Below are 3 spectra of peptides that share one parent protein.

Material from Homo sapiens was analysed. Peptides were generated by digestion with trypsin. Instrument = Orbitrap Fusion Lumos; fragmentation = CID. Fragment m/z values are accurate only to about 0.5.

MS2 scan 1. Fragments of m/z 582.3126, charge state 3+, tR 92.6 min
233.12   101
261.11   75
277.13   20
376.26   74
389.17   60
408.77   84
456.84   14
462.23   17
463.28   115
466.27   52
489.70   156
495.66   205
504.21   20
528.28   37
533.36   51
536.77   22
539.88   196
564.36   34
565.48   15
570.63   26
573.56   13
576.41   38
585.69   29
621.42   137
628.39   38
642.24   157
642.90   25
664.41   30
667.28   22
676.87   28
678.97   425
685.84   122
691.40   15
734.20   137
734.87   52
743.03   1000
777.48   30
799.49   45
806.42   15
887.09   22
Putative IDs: {"FLQDYFDGNLK(tmt)R": "high"}
Labelled peaks: a2 (233.12) | b2 (261.11) | b3 (389.17) | y5^2 or y8-H2O^3 (408.77) | y6^2 (466.27) | y10-H2O^3 (489.70) | y10^3 (495.66) | b4 (504.21) | y7^2 (539.88) | p-H2O^3 (576.41) | y8^2 (621.42) | y3-NH3 (628.39) | b5 (667.28) | y9^2 (678.97) | y10-H2O^2 or y10-NH3^2 (734.20) | y10^2 (743.03)

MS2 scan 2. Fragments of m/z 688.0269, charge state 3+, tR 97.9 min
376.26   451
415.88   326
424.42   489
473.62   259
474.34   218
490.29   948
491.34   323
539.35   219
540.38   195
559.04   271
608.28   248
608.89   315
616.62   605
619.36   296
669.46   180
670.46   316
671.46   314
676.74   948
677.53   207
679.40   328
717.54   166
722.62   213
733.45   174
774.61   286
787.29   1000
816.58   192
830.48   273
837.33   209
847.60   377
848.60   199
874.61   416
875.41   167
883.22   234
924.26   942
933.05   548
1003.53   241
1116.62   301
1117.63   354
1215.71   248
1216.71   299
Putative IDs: {"VVVAENFDEIVNNENK(tmt)": "high"}
Labelled peaks: y1 (376.26) | y5^2 (424.42) | y2 (490.29) | y2+i (491.34) | b10^2 (559.04) | b11^2 (608.28) | y3 (619.36) | b13^2 (722.62) | y4 (733.45) | b14^2 (787.29) | y5-NH3 (830.48) | y5 or y12^2 (847.60) | b8 (874.61) | b8+i (875.41) | y13^2 (883.22) | b9 (1003.53) | b10 (1116.62) | b11 (1215.71)

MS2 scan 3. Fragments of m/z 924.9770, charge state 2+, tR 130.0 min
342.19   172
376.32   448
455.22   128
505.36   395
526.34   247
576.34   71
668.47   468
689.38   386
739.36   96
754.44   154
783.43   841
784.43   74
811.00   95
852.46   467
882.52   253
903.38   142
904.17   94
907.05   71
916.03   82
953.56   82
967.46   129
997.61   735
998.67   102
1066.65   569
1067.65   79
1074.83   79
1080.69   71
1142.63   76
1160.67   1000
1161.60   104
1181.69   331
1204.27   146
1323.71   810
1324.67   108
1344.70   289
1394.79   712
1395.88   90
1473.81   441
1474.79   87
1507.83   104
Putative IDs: {"DLLIAYYDVDYEK(tmt)": "high"}
Labelled peaks: b3 (342.19) | y1 (376.32) | b4 (455.22) | y2 (505.36) | b5 (526.34) | y3 (668.47) | b6 (689.38) | y10^2 (754.44) | y4 (783.43) | y4+i (784.43) | y11^2 (811.00) | b7 (852.46) | y5 (882.52) | p-H2O^2 (916.03) | b8 (967.46) | y6 (997.61) | y6+i (998.67) | b9 (1066.65) | b9+i (1067.65) | y7-H2O (1142.63) | y7 (1160.67) | y7+i (1161.60) | b10 (1181.69) | y8 (1323.71) | y8+i (1324.67) | b11 (1344.70) | y9 (1394.79) | y9+i (1395.88) | b12 (1473.81) | b12+i (1474.79) | y10 (1507.83)

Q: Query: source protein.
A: Protein disulfide-isomerase A3 (PDIA3, P30101).

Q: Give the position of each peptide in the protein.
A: DLLIAYYDVDYEK (259-271), FLQDYFDGNLKR (352-363), VVVAENFDEIVNNENK (380-395).

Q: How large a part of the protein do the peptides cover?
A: Residues covered: 41; residues in the protein: 505; coverage: 8%.